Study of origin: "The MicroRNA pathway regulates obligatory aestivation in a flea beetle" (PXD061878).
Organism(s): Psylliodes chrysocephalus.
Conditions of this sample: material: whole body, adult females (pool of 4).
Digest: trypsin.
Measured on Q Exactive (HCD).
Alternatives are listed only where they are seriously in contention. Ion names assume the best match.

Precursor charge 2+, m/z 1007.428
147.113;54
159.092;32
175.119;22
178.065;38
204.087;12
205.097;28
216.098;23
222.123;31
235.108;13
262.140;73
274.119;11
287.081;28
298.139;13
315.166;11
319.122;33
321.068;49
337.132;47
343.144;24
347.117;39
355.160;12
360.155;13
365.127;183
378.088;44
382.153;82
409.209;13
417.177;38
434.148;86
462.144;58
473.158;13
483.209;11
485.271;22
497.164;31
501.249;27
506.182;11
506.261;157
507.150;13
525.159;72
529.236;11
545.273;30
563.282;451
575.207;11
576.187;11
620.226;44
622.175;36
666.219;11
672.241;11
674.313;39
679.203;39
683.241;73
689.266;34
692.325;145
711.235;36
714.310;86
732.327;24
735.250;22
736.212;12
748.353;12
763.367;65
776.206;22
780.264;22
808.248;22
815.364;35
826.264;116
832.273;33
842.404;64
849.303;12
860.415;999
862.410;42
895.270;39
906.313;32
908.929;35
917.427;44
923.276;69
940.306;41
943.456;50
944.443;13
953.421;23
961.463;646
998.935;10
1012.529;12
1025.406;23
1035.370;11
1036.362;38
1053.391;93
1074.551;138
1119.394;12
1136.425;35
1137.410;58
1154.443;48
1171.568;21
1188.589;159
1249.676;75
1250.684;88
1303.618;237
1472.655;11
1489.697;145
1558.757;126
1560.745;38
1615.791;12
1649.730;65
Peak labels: y1 = 147.11, W immonium = 159.09, b2 = 205.10, y2 = 262.14, int. PAE = 298.14, int. C[+57.0215]C[+57.0215] = 321.07, a3 = 337.13, b3-H2O = 347.12, int. PAEG = 355.16, int. PFD = 360.16, b3 = 365.13, int. GC[+57.0215]C[+57.0215] = 378.09, y3 = 409.21, int. GPFD = 417.18, int. C[+57.0215]WD = 462.14, a4 = 497.16, y4 = 506.26, b4-H2O = 507.15, b4 = 525.16, y5-H2O = 545.27, y5 = 563.28, int. C[+57.0215]WDN = 576.19, int. C[+57.0215]C[+57.0215]WD = 622.18, y6-H2O = 674.31, a5 = 683.24, y6 = 692.33, b5 = 711.24, y7 = 763.37, b6-H2O = 808.25, b6 = 826.26, y8-H2O = 842.40, y8 = 860.42, b7-NH3 = 923.28, b7 = 940.31, y9-H2O = 943.46, y9-NH3 = 944.44, y9 = 961.46, b8-NH3 = 1036.36, b8 = 1053.39, y10 = 1074.55, b9-H2O = 1136.43, b9-NH3 = 1137.41, b9 = 1154.44, y11-NH3 = 1171.57, y11 = 1188.59, y12 = 1303.62, y13 = 1489.70, y14 = 1649.73
Ranked matches:
- FGC[+57.0215]C[+57.0215]WDNITPAEGPFDK | confident, 99%
PTMs: carbamidomethylation on C3 and carbamidomethylation on C4
Elemental formula: C89H124N22O28S2
Theoretical neutral mass: 2012.8397 Da
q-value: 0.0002
From protein: Papilin (PSYICH_LOCUS11658, A0A9P0D704)
Taxon: Psylliodes chrysocephalus
Measured neutral mass: 2012.841 Da
Order not shown by the fragments: F1-G2